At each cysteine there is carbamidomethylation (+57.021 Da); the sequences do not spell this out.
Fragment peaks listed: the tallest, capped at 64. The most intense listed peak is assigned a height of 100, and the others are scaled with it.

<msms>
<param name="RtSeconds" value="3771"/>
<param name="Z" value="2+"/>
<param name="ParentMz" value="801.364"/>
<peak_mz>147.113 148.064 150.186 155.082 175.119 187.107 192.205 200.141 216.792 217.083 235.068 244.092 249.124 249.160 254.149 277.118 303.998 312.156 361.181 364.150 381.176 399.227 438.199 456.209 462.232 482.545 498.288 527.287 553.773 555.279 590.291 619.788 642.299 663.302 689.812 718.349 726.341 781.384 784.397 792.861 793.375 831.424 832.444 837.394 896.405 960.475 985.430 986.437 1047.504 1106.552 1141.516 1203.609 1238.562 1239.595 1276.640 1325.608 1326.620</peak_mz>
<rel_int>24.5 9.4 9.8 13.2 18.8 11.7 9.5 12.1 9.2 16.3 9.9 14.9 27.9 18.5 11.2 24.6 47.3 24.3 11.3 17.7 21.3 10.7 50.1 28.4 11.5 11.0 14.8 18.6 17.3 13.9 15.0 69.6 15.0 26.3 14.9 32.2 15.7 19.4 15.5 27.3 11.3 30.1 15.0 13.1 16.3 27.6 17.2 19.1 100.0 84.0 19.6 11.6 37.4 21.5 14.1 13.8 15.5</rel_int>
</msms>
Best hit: FESPGVMQFSSEEK
ID confidence: 0.90
Alternatives: nothing close
PTMs: none
Formula: C70H104N16O25S
Intensity explained: 26%
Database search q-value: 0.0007
Source protein: 2-oxoglutarate dehydrogenase-like, mitochondrial (OGDHL, A0A3Q1MWU4)
Protein positions: 366-379
Species: Bos taurus
Observed mass: 1600.713 Da
Marked peaks: 147.113 (y1), 985.430 (y8), 1141.516 (y10), 1238.562 (y11), 619.788 (y11^2), 1325.608 (y12), 663.302 (y12^2), 277.118 (b2), 364.150 (b3), 249.124 (a2), 254.149 (int. PGV), 986.437 (y8+i), 1326.620 (y12+i)

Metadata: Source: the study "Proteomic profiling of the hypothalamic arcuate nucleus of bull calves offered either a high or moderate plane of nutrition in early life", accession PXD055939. Source organism: Bos taurus. Conditions of this sample: material: hypothalamic arcuate nucleus. The protease here was trypsin. Note that the data were acquired on Q Exactive HF with HCD fragmentation.